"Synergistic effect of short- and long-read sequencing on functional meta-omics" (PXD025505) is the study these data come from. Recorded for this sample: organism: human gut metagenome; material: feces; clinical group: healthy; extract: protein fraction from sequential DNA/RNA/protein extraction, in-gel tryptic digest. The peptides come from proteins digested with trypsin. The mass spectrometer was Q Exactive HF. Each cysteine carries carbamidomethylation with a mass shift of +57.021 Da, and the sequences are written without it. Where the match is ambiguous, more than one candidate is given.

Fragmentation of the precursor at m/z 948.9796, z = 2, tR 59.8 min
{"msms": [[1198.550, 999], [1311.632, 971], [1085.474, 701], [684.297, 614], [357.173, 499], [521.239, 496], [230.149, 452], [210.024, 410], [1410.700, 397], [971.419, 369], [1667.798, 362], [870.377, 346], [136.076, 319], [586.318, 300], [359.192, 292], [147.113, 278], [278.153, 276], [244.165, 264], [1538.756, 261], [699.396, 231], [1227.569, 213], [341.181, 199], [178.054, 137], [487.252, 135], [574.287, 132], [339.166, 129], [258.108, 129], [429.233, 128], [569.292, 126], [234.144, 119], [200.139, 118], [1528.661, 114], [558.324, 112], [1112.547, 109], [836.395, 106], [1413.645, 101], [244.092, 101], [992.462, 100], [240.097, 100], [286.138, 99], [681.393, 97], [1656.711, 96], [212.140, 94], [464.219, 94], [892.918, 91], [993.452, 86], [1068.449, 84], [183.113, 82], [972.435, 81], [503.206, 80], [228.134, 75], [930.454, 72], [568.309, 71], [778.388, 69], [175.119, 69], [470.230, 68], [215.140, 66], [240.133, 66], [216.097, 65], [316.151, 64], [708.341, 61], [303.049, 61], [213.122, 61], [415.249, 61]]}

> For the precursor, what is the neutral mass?
Applying (m/z − 1.00728) × 2 yields 1895.945 Da.

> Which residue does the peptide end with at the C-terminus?
K, lysine.

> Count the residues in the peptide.
16 residues.

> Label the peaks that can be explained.
147.113 → y1
278.153 → y2
464.219 → y4
521.239 → y5
684.297 → y6
870.377 → y7
971.419 → y8
1085.474 → y9
1198.550 → y10
1311.632 → y11
1410.700 → y12
1538.756 → y13
1667.798 → y14
230.149 → b2
359.192 → b3
487.252 → b4
586.318 → b5
699.396 → b6
1068.449 → y9-NH3
212.140 → b2-H2O
213.122 → b2-NH3
341.181 → b3-H2O
470.230 → b4-NH3
568.309 → b5-H2O
569.292 → b5-NH3
681.393 → b6-H2O
558.324 → a5
200.139 → internal QV-CO
216.097 → internal NT
228.134 → internal QV
240.097 → internal EQ-H2O
244.092 → internal GGE
258.108 → internal EQ
339.166 → internal EQV-H2O
357.173 → internal EQV
136.076 → imm. Y

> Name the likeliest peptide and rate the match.
TKEQVILNTWYGGEMK (confident, 99%)

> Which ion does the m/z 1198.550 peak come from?
m/z 1198.550 represents y10, namely the last 10 residues (LNTWYGGEMK), charge 1+.

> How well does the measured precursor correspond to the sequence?
The theoretical value, m/z 948.9798, yields a relative error of -0.3 ppm.

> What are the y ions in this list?
y1, y2, y4, y5, y6, y7, y8, y9, y10, y11, y12, y13 and y14.

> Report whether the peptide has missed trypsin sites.
1 (after K2).